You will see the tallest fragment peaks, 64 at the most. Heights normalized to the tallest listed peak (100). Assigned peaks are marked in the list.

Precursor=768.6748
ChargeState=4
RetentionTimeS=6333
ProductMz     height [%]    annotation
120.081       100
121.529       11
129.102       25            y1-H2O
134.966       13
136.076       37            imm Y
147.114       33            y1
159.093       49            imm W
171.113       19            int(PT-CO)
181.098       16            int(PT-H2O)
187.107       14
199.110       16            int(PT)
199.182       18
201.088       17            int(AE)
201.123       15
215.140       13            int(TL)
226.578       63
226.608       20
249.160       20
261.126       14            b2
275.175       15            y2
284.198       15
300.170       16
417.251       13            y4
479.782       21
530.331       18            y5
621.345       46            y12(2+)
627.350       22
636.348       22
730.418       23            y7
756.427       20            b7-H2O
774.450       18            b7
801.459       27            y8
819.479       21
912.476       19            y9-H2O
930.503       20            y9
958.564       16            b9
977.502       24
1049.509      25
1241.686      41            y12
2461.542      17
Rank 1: PYIVTSLLAETTLLWEPTLEAEALAAQK
Match probability: 90%
Chemical formula: C142H227N31O44
Theoretical neutral mass: 3070.6478 Da
Mass error: +7.2 ppm
Cleavages seen: 11 of 27
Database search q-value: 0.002
Termini: one end was not made by the enzyme

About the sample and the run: organism=Arabidopsis thaliana. Recorded for this sample: strain: Col-0; genotype: wild type; treatment: 15N metabolic labelling. Protein cleavage by trypsin. Instrument: Orbitrap Exploris 240 (fragmentation by HCD).